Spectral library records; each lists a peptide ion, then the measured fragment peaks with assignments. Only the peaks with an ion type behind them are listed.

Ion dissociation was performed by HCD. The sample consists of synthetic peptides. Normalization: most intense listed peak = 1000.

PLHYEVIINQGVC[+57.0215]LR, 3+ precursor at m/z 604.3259
175.1190:96 y1
228.1344:91 IN internal
243.1085:130 NQ internal
288.2024:55 y2
348.2036:35 b3
356.1930:92 INQ internal
366.6948:87 y6++
370.1923:115 b6++
415.2023:75 y7-NH3++
423.7158:243 y7++
426.7339:281 b7++
448.2330:403 y3
469.2771:32 IINQ internal
471.7449:102 y8-NH3++
480.2584:145 y8++
483.2768:135 b8++
528.2853:34 y9-NH3++
536.7980:29 y9++
540.2977:180 b9++
547.3018:217 y4
595.8138:56 b10-NH3++
598.3237:61 p-H2O+++
598.6509:313 p-NH3+++
624.3274:66 b11-NH3++
632.8370:117 b11++
640.3081:105 b5
715.3545:54 y6-NH3
732.3818:412 y6
739.3770:641 b6
824.4655:28 a7
829.3981:175 y7-NH3
846.4243:599 y7
852.4609:1000 b7
942.4805:103 y8-NH3
959.5062:110 y8
965.5455:306 b8
1079.5914:106 b9
Estimated probability: 99%

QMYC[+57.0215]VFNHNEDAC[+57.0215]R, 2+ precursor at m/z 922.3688
260.1060:17 b2
335.1465:13 y2
406.1873:54 y3
423.1700:20 b3
521.2099:22 y4
650.2502:15 y5
682.2648:16 b5
711.2896:22 y11++
764.2961:41 y6
784.3186:12 y12-NH3++
792.8271:61 y12++
858.3428:16 y13++
901.3583:45 y7
913.3659:307 p-H2O++
913.8564:1000 p-NH3++
1015.4070:40 y8
1162.4596:59 y9
1261.5425:28 y10
1421.5470:31 y11
1438.5564:22 b11
Estimated probability: 99%

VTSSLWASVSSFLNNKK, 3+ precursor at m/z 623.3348
173.1284:130 a2
183.1126:21 b2-H2O
201.1231:202 b2
270.1439:34 b3-H2O
357.1774:11 b4-H2O
470.2605:14 b5-H2O
488.2693:18 b5
556.6295:14 y15+++
562.3089:16 y10++
590.3124:21 y16+++
597.8273:59 y11++
617.3314:142 p-H2O+++
690.8658:192 y12++
747.4083:69 y13++
790.9249:99 y14++
825.4352:34 y15-H2O++
834.4406:1000 y15++
875.9628:20 y16-H2O++
884.9647:317 y16++
937.5087:15 y8
Estimated probability: 99%

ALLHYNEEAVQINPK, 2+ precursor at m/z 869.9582
110.0711:50 immonium H
185.1280:41 b2
244.1656:323 y2
341.1822:47 y3-NH3
358.2080:186 y3
407.2754:68 a4
435.2714:307 b4
471.2923:107 y4
570.3417:86 a5
598.3346:228 b5
599.3504:144 y5
698.4220:52 y6
712.3778:86 b6
721.3564:1000 y12++
769.4548:73 y7
777.8977:543 y13++
841.4182:102 b7
861.4490:419 p-NH3++
898.4965:101 y8
970.4613:73 b8
1027.5454:95 y9
1041.5065:73 b9
1140.5632:215 b10
1141.5763:379 y10
1268.6285:119 b11
1304.6472:458 y11
1381.7091:290 b12
1441.7062:114 y12
1495.7500:347 b13
Estimated probability: 99%